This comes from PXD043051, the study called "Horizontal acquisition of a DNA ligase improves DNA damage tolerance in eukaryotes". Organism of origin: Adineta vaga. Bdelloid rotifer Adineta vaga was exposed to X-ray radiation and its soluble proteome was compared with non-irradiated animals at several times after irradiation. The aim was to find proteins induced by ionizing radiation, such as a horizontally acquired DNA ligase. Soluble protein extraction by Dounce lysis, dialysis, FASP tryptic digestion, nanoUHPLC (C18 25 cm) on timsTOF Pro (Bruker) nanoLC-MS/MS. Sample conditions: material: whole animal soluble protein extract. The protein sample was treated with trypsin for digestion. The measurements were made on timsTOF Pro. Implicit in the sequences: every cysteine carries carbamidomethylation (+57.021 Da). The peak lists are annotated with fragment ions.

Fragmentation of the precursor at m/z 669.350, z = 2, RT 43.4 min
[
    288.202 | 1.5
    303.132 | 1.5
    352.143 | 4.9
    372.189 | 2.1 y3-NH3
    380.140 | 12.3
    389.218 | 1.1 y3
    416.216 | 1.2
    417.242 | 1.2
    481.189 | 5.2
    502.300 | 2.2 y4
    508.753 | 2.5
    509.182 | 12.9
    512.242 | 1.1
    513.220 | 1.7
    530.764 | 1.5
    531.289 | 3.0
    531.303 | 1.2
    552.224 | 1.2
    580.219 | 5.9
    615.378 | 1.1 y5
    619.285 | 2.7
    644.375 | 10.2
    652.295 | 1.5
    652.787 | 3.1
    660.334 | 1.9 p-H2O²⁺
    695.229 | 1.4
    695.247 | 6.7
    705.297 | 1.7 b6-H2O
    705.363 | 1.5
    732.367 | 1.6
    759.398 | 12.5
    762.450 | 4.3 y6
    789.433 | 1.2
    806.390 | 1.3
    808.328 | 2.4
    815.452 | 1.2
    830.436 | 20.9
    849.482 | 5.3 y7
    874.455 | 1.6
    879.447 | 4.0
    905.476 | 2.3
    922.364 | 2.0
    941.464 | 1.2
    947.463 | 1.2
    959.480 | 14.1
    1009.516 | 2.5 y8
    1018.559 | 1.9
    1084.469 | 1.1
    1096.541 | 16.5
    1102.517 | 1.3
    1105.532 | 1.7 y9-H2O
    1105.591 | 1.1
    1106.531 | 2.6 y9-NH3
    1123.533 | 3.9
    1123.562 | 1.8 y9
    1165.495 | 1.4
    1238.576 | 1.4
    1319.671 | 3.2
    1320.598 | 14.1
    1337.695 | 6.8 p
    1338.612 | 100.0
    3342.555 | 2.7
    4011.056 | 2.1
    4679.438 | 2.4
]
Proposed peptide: TLNCSFIIQNK
Posterior probability: 0.90
Mods: only the fixed ones | Formula: C58H96N16O18S | Monoisotopic mass: 1336.6809 Da | Backbone bonds with an ion: 7 of 10 | Observed mass: 1336.685 Da